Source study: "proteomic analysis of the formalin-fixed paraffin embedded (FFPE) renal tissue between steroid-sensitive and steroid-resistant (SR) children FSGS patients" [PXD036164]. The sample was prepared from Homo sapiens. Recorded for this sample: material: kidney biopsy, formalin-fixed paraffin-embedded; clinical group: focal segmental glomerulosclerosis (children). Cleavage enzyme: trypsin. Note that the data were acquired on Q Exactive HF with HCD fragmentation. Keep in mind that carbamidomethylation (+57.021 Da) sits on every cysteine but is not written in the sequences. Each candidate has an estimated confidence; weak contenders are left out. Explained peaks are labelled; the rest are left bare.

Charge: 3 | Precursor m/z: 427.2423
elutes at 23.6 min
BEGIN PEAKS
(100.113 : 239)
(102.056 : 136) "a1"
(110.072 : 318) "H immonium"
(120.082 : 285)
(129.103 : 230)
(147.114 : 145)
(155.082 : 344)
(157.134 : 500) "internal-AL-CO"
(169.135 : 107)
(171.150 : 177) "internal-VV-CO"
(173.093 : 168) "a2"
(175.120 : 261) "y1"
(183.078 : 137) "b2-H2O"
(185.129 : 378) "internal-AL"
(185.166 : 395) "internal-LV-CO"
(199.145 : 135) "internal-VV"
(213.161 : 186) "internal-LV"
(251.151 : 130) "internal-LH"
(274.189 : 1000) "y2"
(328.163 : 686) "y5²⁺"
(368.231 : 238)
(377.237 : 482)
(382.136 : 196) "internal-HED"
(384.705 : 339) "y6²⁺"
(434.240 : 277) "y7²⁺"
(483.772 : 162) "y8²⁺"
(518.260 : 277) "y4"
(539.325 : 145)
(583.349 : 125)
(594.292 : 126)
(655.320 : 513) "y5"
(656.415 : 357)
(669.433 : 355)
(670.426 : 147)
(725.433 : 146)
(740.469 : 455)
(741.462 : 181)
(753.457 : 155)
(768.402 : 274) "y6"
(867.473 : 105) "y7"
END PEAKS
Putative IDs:
  EALVVLHEDVR (prob. 0.99)
Precursor mass error: +9.3 ppm | Intensity explained: 61% | Organism: Homo sapiens | Precursor neutral mass: 1278.705 Da